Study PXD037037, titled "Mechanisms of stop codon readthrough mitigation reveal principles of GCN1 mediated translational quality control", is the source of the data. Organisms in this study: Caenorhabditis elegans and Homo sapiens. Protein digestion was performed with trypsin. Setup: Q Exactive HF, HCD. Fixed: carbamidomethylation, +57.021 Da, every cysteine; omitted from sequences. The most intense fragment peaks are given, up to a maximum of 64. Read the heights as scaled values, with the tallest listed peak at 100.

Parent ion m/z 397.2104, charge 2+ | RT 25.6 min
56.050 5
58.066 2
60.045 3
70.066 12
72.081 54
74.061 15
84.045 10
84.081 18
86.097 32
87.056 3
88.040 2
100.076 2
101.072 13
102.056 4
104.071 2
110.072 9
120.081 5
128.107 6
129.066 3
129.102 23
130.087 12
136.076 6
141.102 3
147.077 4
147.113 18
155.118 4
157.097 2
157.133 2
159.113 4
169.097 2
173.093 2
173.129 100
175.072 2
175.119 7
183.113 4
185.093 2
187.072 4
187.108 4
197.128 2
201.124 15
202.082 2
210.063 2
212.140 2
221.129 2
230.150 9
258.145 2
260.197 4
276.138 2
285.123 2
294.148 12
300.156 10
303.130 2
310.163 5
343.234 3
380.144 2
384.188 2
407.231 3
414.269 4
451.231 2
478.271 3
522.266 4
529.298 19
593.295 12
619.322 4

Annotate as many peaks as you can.
y1 +K 147.11, y2 +I 260.20, y3 +M(ox) 407.23, y4 +N(deam) 522.27, y5 +A 593.30, b2 +TV 201.12, y1-H2O 129.10, y1-NH3 130.09, y3-CH4SO 343.23, y5-CH4SO 529.30, b2-H2O 183.11, a1 74.06, a2 173.13, int. AN(deam) 187.07, immonium V 72.08, immonium K-NH3 84.08, immonium L/I 86.10

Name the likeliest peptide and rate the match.
TVAN(deam)M(ox)IK [almost certain]

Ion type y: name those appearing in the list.
y1, y2, y3, y4 and y5.